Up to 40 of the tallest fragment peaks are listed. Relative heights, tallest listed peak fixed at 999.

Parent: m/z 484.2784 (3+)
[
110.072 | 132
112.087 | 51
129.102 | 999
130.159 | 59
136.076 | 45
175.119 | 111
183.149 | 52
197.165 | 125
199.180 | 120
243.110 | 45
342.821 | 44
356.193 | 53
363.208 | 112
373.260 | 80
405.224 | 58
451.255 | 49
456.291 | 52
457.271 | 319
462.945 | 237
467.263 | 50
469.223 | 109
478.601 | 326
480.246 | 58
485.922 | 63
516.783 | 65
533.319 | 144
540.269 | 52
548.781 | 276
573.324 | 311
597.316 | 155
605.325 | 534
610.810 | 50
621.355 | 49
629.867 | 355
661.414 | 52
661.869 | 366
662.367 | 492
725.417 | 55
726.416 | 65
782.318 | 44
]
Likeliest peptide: KLINQEKKM(+15.99)FR
Match confidence: 0.99
Modified residues: oxidation on M9
Calculated monoisotopic mass: 1449.8126 Da
Mass error: +0.5 ppm
Protein: ATP-dependent DNA/RNA helicase DHX36 (DHX36, Q9H2U1)
Residues: 146-156
Species: Homo sapiens
Residues whose order the peaks leave open: N4-E6, M9-F10
Marked peaks:
ion	m/z
imm. R-NH3	112.087
y1	175.119
INQ internal	356.193
y5^2	363.208
y3-CH4SO	405.224
precursor-CH4SO^3	462.945
y3	469.223
precursor-NH3^3	478.601
y8-CH4SO^2	516.783
y4-CH4SO	533.319
y8-NH3^2	540.269
y8^2	548.781
y9-CH4SO^2	573.324
y4	597.316
y9^2	605.325
y10-CH4SO^2	629.867
y5-CH4SO	661.414
y10^2	661.869
y10^2+i	662.367
y5	725.417
b6	726.416

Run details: Organism of origin: Homo sapiens. The fragmentation method was HCD.